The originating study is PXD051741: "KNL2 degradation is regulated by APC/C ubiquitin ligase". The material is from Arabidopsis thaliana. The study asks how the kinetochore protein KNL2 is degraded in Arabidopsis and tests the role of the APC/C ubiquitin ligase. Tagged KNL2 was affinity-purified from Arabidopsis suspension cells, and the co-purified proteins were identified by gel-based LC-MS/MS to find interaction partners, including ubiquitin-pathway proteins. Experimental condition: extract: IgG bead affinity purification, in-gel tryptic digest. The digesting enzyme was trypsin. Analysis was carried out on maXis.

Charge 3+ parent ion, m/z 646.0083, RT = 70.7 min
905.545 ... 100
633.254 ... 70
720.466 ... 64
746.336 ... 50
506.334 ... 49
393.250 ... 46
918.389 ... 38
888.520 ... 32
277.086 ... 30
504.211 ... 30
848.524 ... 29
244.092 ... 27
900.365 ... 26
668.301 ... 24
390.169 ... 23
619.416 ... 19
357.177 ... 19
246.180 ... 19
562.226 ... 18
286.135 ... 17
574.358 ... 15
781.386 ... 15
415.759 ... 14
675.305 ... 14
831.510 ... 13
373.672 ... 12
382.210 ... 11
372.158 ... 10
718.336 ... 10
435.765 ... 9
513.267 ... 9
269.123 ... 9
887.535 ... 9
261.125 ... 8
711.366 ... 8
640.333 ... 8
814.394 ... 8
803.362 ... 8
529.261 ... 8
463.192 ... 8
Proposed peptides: {"DQIM(ox)ELGDIGQTIIFVK": "very high, 99%"}
Elemental formula: C86H142N20O28S | Precursor mass error: +0.4 ppm | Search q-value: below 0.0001 | Precursor neutral mass: 1935.003 Da | Order not fixed by the main ion series: D1-Q2, V16-K17
Fragment assignments:
  246.180 y2
  393.250 y3
  506.334 y4
  619.416 y5
  720.466 y6
  848.524 y7
  905.545 y8
  244.092 b2
  357.177 b3
  504.211 b4
  633.254 b5
  746.336 b6
  803.362 b7
  918.389 b8
  415.759 y7-H2O 2+
  887.535 y8-H2O
  888.520 y8-NH3
  640.333 parent-NH3 3+
  261.125 int. IM(ox)
  277.086 int. M(ox)E
  372.158 int. IM(ox)E-H2O
  390.169 int. IM(ox)E